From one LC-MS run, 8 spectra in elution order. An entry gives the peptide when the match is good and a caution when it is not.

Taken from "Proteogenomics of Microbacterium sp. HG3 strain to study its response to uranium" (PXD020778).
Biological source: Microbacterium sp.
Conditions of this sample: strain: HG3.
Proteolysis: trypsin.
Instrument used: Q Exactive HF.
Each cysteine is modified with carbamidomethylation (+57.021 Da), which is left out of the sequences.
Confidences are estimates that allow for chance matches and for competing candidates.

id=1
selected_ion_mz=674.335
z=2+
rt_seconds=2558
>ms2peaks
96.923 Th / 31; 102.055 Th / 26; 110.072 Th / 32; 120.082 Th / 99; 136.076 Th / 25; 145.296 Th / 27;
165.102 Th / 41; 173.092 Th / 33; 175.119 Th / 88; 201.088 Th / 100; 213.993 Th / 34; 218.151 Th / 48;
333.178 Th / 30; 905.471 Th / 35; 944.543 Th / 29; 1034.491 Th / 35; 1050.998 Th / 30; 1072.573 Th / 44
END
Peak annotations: 218.151: y2 +AK, 333.178: y3 +N(deam), 201.088: b2 +EA, 102.055: a1, 173.092: a2
Proposed sequence: EALESELTAAN(deam)AK - good, 90%
Modified residues: deamidation on N11 | Cleavages seen: 3 of 12

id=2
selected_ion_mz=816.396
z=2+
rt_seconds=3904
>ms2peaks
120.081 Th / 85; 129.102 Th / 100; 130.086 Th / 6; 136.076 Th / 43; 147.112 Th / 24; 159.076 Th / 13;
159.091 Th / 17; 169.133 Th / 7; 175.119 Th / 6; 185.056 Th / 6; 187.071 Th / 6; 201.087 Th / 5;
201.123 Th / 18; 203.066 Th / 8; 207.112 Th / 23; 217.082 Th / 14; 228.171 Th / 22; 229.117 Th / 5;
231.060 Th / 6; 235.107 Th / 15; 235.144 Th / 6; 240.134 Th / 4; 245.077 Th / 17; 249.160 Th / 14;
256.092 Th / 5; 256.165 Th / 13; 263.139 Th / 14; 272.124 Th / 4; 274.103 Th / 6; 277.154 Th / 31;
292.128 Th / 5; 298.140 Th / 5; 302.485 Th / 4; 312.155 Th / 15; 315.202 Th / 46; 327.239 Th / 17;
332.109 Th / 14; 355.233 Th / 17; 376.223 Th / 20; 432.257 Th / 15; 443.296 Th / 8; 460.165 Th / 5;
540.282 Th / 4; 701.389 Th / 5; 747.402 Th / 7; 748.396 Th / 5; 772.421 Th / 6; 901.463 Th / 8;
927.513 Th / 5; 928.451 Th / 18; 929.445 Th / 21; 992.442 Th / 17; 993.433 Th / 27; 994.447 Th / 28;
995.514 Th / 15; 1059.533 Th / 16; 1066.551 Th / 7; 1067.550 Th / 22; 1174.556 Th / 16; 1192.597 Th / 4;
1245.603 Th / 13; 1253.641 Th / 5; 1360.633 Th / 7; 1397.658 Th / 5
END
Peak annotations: 147.112: y1 +K, 747.402: y7, 995.514: y9 +TF, 1066.551: y10 +A, 235.107: b2 +AY, 292.128: b3 +G, 129.102: y1-H2O, 130.086: y1-NH3, 207.112: a2, 120.081: immonium F, 136.076: immonium Y, 159.091: immonium W, 1067.550: y10 iso1
Proposed sequence: AYGSWATFSQGTNLK picked at isotope +1 - good, 85%
Modified residues: none | Cleavages seen: 6 of 14

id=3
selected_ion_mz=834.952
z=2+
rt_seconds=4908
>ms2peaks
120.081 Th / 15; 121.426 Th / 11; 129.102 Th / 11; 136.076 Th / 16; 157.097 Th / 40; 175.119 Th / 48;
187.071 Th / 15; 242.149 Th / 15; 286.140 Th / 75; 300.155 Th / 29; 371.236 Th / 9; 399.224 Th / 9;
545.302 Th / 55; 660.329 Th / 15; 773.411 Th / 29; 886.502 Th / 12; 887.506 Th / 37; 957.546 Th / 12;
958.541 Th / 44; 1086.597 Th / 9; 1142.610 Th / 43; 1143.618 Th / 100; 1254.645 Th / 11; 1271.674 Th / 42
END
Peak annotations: 175.119: y1 +R, 545.302: y5, 660.329: y6 +D, 773.411: y7 +L, 886.502: y8 +L, 957.546: y9 +A, 1142.610: y11 +GQ, 157.097: b2 +VG, 286.140: b3 +Q(deam), 399.224: b4 +L, 129.102: a2, 187.071: int. GQ(deam), 242.149: int. LQ, 300.155: int. GQ(deam)L
Proposed sequence: VGQ(deam)LQGQALLDGLAER - good, 90% or VGQLQGQ(deam)ALLDGLAER - speculative, 5%
Modified residues: deamidation on Q3 | Cleavages seen: 10 of 15

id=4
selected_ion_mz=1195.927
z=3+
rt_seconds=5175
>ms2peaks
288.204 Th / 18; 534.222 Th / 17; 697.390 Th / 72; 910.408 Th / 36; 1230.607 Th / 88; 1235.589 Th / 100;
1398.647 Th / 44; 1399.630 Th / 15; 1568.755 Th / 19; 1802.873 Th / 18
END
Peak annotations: 288.204: y2 +LR, 1235.589: y11, 1398.647: y12 +Y, 1568.755: y14 +GL, 1802.873: y16 +FS, 697.390: b7, 1230.607: b12, 534.222: int. PGYTD
Proposed sequence: KPASEALPGYTDPKPMVFSGLYPIDGSDYAELR picked at isotope +1 - speculative, 25% or KPASEALPGYTDPKPMVFSGIYPIDGSDYAELR picked at isotope +1 - speculative, 25% or KPATDALPGYTDPKPMVFSGIYPIDGSDYAELR picked at isotope +1 - speculative, 15%

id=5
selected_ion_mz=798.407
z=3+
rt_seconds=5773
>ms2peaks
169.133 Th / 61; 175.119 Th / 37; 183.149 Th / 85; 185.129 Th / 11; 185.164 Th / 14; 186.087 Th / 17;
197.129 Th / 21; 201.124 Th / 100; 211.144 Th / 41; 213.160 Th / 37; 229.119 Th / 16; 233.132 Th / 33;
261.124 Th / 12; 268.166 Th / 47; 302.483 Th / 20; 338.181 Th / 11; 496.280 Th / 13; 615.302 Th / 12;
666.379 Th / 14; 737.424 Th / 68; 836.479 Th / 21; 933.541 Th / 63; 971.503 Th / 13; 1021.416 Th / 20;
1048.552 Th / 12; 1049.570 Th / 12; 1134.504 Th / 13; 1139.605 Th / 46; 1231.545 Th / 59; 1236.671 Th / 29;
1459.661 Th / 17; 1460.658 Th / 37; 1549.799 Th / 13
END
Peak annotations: 496.280: y4, 666.379: y6 +AV, 737.424: y7 +A, 836.479: y8 +V, 933.541: y9 +P, 1048.552: y10 +D, 229.119: b2 +DL, 1231.545: b10, 1459.661: b12 +LD, 201.124: a2, 268.166: int. PVA, 1460.658: b12 iso1
Proposed sequence: DLPLYNRDDELDPVAAVTTFK picked at isotope +1 - good, 90%
Modified residues: none | Cleavages seen: 8 of 20

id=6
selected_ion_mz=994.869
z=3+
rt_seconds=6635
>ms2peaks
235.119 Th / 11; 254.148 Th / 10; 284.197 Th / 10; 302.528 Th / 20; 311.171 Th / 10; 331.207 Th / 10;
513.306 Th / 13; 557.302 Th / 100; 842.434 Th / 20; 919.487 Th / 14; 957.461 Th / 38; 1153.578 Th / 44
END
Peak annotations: 331.207: y3 +GVR, 557.302: y5 +PE, 842.434: y8 +GLD, 957.461: y9 +N(deam), 1153.578: y11 +PV, 919.487: y17²⁺, 284.197: b3 +LGI, 513.306: b6 +ASA, 235.119: int. PH
Proposed sequence: LGIASALLGDPHTLILDEPVN(deam)GLDPEGVR - good, 90%
Modified residues: deamidation on N21 | Cleavages seen: 8 of 28

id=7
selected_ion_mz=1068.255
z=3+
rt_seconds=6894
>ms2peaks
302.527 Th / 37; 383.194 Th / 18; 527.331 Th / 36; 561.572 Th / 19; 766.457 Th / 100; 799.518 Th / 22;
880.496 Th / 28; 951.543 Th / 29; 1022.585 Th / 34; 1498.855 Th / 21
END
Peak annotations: 527.331: y5, 766.457: y8 +PAA, 880.496: y9 +N, 951.543: y10 +A, 1022.585: y11 +A, 799.518: b7, 1498.855: b14, 383.194: int. PVDA
Proposed sequence: RLVIGLFPASESVEPVDAWLAANPAAPAALR picked at isotope +1 - tentative, 40% or RLVIGLFPASDSLEPVDAWLAANPAAPAALR picked at isotope +1 - speculative, 20%

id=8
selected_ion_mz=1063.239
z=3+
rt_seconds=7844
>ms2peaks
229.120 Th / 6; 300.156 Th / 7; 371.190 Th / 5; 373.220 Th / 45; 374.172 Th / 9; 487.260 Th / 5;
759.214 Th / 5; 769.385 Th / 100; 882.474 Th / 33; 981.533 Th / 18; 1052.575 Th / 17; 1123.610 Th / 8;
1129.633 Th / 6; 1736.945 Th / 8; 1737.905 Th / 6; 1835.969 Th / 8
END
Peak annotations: 373.220: y3 +PTR, 769.385: y7, 882.474: y8 +I, 981.533: y9 +V, 1052.575: y10 +A, 1123.610: y11 +A, 1835.969: b16, 229.120: int. VE, 300.156: int. VEA, 371.190: int. VEAA, 374.172: int. PFE
Proposed sequence: ISPFELESVLLEHELVVEAAVIPSPDPTR picked at isotope +1 - good, 85%
Modified residues: none | Cleavages seen: 7 of 28